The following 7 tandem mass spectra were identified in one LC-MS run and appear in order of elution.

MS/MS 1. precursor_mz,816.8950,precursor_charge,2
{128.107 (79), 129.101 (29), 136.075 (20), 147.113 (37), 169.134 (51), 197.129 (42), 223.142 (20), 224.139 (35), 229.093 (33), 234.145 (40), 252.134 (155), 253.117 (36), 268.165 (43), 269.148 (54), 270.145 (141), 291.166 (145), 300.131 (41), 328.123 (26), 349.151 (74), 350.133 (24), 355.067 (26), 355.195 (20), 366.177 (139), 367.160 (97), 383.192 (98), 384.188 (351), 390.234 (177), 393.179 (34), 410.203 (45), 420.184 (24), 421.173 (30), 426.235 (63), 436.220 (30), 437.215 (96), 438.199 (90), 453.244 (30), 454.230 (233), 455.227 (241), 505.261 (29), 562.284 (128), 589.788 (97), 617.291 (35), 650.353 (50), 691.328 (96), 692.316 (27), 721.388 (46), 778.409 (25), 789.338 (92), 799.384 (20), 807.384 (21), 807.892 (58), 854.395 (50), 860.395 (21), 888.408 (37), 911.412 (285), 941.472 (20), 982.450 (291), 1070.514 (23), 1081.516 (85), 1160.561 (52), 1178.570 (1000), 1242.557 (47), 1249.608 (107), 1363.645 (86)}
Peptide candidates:
- (+42.01)-LNNAPVAGYEGDVGSK, probability 99%
Annotated peaks: 128.107 = a1, 129.101 = y1-H2O, 136.075 = imm(Y), 147.113 = y1, 169.134 = int PV-CO, 197.129 = int PV, 229.093 = int NN, 234.145 = y2, 252.134 = b2-H2O, 253.117 = b2-NH3, 268.165 = int APV, 270.145 = b2, 291.166 = y3, 300.131 = int NNA, 350.133 = int GYE, 366.177 = b3-H2O, 367.160 = b3-NH3, 384.188 = b3, 390.234 = y4, 421.173 = int AGYE, 437.215 = b4-H2O, 438.199 = b4-NH3, 455.227 = b4, 505.261 = y5, 562.284 = y6, 589.788 = y12²⁺, 617.291 = int PVAGYE, 691.328 = y7, 807.892 = parent-H2O²⁺, 854.395 = y8, 911.412 = y9, 982.450 = y10, 1081.516 = y11, 1160.561 = y12-H2O, 1178.570 = y12, 1249.608 = y13, 1363.645 = y14

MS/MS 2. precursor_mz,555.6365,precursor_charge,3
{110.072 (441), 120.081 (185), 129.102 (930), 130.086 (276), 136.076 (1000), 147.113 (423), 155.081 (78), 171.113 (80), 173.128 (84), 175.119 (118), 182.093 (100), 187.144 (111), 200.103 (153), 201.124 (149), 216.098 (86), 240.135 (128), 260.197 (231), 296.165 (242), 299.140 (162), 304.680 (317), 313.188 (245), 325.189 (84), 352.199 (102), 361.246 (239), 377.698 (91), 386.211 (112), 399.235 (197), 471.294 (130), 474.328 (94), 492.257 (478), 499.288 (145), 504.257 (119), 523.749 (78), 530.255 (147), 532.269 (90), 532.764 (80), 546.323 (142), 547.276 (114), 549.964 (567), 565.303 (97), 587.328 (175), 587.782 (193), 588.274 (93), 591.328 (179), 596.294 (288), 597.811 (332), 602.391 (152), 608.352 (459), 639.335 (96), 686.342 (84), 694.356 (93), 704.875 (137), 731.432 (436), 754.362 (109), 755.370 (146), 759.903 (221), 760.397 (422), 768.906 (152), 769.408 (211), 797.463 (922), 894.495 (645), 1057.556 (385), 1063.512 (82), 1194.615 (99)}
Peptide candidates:
- KQTIHYYEQITLK, probability 99%
Annotated peaks: 110.072 = imm(H), 120.081 = b2-H2O²⁺, 129.102 = y1-H2O, 130.086 = y1-NH3, 136.076 = imm(Y), 147.113 = y1, 240.135 = b2-NH3, 260.197 = y2, 296.165 = b5-NH3²⁺, 304.680 = b5²⁺, 352.199 = int TIH, 361.246 = y3, 377.698 = b6-NH3²⁺, 386.211 = b6²⁺, 471.294 = b4, 474.328 = y4, 523.749 = b8-NH3²⁺, 532.269 = b8²⁺, 549.964 = parent-NH3³⁺, 587.782 = b9-NH3²⁺, 591.328 = b5-NH3, 596.294 = b9²⁺, 597.811 = y9²⁺, 602.391 = y5, 608.352 = b5, 694.356 = b11-H2O²⁺, 704.875 = y11²⁺, 731.432 = y6, 759.903 = b12²⁺, 760.397 = y12-NH3²⁺, 768.906 = y12²⁺, 769.408 = y12²⁺ 13C, 894.495 = y7, 1057.556 = y8, 1063.512 = b8, 1194.615 = y9

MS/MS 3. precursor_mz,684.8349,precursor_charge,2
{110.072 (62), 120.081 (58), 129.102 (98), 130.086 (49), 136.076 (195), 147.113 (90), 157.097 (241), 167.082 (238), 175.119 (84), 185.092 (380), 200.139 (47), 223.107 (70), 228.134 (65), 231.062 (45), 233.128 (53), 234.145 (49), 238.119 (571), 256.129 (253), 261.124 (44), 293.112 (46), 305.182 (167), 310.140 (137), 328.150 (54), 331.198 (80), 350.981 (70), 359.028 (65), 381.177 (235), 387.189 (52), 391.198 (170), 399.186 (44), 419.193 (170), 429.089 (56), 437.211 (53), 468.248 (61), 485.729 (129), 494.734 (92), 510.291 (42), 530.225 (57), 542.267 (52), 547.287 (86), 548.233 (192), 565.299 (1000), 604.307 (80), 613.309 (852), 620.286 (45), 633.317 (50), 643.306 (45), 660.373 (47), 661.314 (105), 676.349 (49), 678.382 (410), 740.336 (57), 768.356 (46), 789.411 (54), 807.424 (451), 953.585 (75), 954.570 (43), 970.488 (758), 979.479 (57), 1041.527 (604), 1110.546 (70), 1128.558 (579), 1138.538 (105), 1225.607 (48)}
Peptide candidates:
- (+42.01)-TPSAYELPYGTK, probability 99%
Annotated peaks: 129.102 = y1-H2O, 130.086 = y1-NH3, 136.076 = imm(Y), 147.113 = y1, 157.097 = int PS-CO, 167.082 = int PS-H2O, 185.092 = int PS, 223.107 = b2-H2O, 233.128 = int PY-CO, 238.119 = int PSA-H2O, 256.129 = int PSA, 261.124 = int PY, 293.112 = int YE, 305.182 = y3, 310.140 = b3-H2O, 328.150 = b3, 381.177 = b4-H2O, 399.186 = b4, 419.193 = int PSAY, 468.248 = y4, 547.287 = y5-H2O, 548.233 = int PSAYE, 565.299 = y5, 604.307 = y11-H2O²⁺, 613.309 = y11²⁺, 660.373 = y6-H2O, 678.382 = y6, 789.411 = y7-H2O, 807.424 = y7, 970.488 = y8, 1041.527 = y9, 1110.546 = y10-H2O, 1128.558 = y10, 1225.607 = y11

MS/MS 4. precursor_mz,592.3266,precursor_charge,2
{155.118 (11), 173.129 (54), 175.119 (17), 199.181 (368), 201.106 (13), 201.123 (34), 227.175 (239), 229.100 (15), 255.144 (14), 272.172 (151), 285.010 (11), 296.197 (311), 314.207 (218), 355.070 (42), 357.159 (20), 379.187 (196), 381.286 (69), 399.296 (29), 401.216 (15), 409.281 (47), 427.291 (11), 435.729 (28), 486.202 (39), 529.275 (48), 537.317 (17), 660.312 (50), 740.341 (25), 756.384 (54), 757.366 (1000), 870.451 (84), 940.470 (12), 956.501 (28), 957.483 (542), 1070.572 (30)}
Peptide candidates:
- LLSLPMQQ(+0.98)PR, probability 95%
Annotated peaks: 173.129 = int LS-CO, 175.119 = y1, 199.181 = a2, 201.106 = int PM-CO, 201.123 = int LS, 227.175 = b2, 229.100 = int PM, 255.144 = y2-NH3, 272.172 = y2, 296.197 = b3-H2O, 314.207 = b3, 357.159 = int PMQ, 379.187 = y6²⁺, 399.296 = a4, 401.216 = y3, 409.281 = b4-H2O, 427.291 = b4, 435.729 = y7²⁺, 486.202 = int PMQQ(+0.98), 529.275 = y4, 660.312 = y5, 740.341 = y6-NH3, 757.366 = y6, 870.451 = y7, 957.483 = y8, 1070.572 = y9

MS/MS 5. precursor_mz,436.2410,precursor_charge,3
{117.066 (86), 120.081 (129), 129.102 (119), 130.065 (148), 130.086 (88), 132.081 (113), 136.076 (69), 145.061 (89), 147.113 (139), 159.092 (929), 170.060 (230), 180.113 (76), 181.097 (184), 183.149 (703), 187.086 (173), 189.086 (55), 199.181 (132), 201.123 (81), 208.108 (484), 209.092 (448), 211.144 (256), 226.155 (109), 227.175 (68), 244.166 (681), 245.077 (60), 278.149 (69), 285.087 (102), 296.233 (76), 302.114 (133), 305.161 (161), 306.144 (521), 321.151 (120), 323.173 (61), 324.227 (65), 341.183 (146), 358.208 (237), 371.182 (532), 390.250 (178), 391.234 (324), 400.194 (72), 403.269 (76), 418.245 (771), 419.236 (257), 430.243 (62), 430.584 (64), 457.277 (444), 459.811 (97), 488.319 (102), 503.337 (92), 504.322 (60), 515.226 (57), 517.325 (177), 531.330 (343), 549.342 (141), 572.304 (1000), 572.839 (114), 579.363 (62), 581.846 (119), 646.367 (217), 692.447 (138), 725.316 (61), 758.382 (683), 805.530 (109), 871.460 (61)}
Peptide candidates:
- QPPLIWDVNPK, probability 99%
Annotated peaks: 129.102 = y1-H2O, 130.086 = y1-NH3, 147.113 = y1, 159.092 = imm(W), 183.149 = int PL-CO, 199.181 = int LI-CO, 208.108 = b2-H2O, 209.092 = b2-NH3, 211.144 = int PL, 226.155 = y2-H2O, 227.175 = int LI, 244.166 = y2, 302.114 = int WD, 305.161 = b3-H2O, 306.144 = b3-NH3, 323.173 = b3, 324.227 = int PLI, 341.183 = y3-NH3, 358.208 = y3, 371.182 = y6-NH3²⁺, 418.245 = b4-H2O, 430.243 = parent-H2O³⁺, 457.277 = y4, 515.226 = int WDVN, 531.330 = b5-H2O, 549.342 = b5, 572.304 = y5, 758.382 = y6, 871.460 = y7

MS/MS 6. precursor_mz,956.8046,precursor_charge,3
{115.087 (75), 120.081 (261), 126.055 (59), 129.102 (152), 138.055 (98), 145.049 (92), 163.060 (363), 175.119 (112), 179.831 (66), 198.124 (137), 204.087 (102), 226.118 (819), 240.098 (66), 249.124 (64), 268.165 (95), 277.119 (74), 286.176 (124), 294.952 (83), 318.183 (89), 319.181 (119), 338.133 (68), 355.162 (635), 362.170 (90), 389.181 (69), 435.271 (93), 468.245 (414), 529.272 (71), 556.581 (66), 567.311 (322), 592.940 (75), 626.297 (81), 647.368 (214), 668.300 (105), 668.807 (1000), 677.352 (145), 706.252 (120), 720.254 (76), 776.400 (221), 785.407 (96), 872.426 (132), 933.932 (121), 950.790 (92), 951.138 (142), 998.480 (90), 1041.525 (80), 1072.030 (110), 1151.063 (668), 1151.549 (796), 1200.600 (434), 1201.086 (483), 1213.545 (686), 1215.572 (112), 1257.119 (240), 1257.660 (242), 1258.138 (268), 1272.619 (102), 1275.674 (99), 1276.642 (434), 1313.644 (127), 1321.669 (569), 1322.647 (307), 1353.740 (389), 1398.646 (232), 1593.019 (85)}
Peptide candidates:
- PQELVGTFIQQEVGKPEDEASGSFFK as its M+1 isotope, probability 90%
Annotated peaks: 120.081 = imm(F), 129.102 = y1-H2O, 198.124 = a2, 226.118 = b2, 249.124 = int TF, 338.133 = b3-NH3, 355.162 = b3, 468.245 = b4, 567.311 = b5, 872.426 = y8, 950.790 = parent-NH3³⁺, 998.480 = y18²⁺, 1072.030 = y19²⁺, 1151.063 = y21²⁺, 1200.600 = y22²⁺, 1213.545 = y11, 1257.119 = y23²⁺, 1321.669 = y24²⁺, 1398.646 = y13

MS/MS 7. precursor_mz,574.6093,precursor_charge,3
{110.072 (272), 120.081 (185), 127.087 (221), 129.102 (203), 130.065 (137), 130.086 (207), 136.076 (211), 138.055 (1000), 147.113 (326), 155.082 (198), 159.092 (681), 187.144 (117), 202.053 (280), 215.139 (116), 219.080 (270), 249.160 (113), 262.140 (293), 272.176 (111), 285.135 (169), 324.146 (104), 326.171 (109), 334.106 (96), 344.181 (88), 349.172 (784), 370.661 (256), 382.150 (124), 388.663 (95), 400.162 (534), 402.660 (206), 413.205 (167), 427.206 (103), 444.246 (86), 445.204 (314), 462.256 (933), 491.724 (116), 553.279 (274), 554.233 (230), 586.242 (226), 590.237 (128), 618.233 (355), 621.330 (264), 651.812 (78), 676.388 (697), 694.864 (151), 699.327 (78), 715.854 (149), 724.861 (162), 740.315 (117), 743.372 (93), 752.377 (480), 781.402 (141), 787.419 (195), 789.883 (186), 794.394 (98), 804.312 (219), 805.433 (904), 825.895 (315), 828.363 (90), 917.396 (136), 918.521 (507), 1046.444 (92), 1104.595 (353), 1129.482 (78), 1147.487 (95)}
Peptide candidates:
- AM(+15.99)DFHWIETILSDK, probability 99%
Annotated peaks: 110.072 = imm(H), 120.081 = imm(F), 129.102 = y1-H2O, 130.086 = y1-NH3, 147.113 = y1, 155.082 = b2-CH4SO, 159.092 = imm(W), 187.144 = int TI-CO, 215.139 = int TI, 219.080 = b2, 262.140 = y2, 285.135 = int FH, 324.146 = int HW, 326.171 = int IET-H2O, 334.106 = b3, 344.181 = int IET, 349.172 = y3, 400.162 = int DFH, 402.660 = b6²⁺, 444.246 = y4-H2O, 462.256 = y4, 553.279 = parent-CH4SO³⁺, 554.233 = b5-CH4SO, 586.242 = int DFHW, 590.237 = a5, 618.233 = b5, 621.330 = y10²⁺, 676.388 = y6, 694.864 = y11²⁺, 740.315 = b6-CH4SO, 743.372 = y12-H2O²⁺, 752.377 = y12²⁺, 787.419 = y7-H2O, 804.312 = b6, 805.433 = y7, 825.895 = y13²⁺, 917.396 = b7, 918.521 = y8, 1046.444 = b8, 1104.595 = y9, 1129.482 = b9-H2O, 1147.487 = b9

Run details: Sample origin: Homo sapiens. Digested with trypsin. Ions fragmented via HCD.